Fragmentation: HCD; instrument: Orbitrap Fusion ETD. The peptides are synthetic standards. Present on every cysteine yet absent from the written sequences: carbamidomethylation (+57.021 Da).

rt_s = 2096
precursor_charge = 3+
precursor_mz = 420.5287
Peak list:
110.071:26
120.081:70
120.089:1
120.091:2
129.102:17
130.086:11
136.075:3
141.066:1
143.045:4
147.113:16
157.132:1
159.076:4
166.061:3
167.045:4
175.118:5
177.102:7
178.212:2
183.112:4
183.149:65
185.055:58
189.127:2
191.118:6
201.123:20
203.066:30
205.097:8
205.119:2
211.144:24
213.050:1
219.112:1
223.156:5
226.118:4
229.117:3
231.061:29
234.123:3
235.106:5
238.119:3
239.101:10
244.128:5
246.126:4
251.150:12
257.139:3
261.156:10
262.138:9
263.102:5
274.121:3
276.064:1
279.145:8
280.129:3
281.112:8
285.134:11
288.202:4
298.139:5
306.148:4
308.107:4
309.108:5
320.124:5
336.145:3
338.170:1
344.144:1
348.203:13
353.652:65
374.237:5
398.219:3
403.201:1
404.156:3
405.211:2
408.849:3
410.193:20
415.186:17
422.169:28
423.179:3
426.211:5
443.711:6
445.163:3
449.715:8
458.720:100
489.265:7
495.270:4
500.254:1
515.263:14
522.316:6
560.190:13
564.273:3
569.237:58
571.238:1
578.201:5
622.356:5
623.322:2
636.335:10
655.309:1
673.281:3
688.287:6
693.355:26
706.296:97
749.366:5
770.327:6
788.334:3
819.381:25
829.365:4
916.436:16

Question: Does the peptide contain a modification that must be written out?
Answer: No, none to report.

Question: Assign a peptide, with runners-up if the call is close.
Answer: DDLPIHFCDK
Probability correct: 0.99
Close rivals: none close

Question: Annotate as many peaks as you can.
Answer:
imm(H): 110.071
imm(F): 120.081
y1-H2O+: 129.102
y1-NH3+: 130.086
y1+: 147.113
int LP-CO: 183.149
int DL-CO: 201.123
a2+: 203.066
int LP: 211.144
b2-H2O+: 213.050
int IH-CO: 223.156
int DL: 229.117
b2+: 231.061
y2-H2O+: 244.128
int IH: 251.150
int HF-CO: 257.139
y2+: 262.138
int CD: 276.064
int HF: 285.134
y7+++: 306.148
int FC: 308.107
b3+: 344.144
int PIH: 348.203
y5++: 353.652
int IHF: 398.219
y3-H2O+: 404.156
y6++: 410.193
y3+: 422.169
y3+ iso1: 423.179
int HFC: 445.163
y7-H2O++: 449.715
y7++: 458.720
int PIHF: 495.270
y8++: 515.263
int HFCD: 560.190
y4+: 569.237
int PIHFC: 655.309
y5-H2O+: 688.287
y5+: 706.296
int PIHFCD: 770.327
y6+: 819.381
y7+: 916.436